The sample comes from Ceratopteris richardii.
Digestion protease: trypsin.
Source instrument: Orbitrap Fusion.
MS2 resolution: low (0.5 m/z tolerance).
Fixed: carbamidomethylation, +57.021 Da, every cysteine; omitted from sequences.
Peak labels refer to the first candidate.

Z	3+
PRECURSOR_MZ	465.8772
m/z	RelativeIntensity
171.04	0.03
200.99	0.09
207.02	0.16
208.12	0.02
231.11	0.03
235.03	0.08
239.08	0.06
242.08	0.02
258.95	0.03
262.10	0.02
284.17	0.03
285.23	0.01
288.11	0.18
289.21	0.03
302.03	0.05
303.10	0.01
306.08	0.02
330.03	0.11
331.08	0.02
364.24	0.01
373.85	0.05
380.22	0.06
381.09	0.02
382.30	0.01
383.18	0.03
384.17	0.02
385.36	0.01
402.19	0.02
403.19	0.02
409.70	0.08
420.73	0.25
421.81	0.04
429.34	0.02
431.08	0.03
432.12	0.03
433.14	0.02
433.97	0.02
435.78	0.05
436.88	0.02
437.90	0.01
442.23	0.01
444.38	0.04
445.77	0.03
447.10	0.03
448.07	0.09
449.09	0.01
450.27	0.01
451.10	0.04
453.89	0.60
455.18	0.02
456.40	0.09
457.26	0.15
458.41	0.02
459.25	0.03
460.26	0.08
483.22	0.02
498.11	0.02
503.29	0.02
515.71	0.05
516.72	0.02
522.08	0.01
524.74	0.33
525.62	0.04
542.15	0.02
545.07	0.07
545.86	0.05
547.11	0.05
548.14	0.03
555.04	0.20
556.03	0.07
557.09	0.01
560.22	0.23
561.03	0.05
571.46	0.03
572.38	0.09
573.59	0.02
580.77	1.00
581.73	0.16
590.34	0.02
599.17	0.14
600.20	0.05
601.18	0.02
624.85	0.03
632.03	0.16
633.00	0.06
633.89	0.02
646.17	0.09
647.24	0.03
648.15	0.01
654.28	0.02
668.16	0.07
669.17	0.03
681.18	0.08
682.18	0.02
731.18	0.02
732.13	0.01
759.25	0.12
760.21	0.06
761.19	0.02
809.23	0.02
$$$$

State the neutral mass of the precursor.
Take the m/z, subtract 1.00728, multiply what remains by 3, and you get 1394.610 Da.

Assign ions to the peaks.
- 288.11: y_2
- 681.18: y_5
- 409.70: y_6++
- 524.74: y_8++
- 555.04: b_9++
- 330.03: b_3-H2O
- 560.22: y_9++ or b_5-H2O
- 682.18: y_5 isotope

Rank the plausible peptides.
EFAETHYDDLR
Match confidence: 0.99

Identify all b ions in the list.
b9.

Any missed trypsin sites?
No site was missed.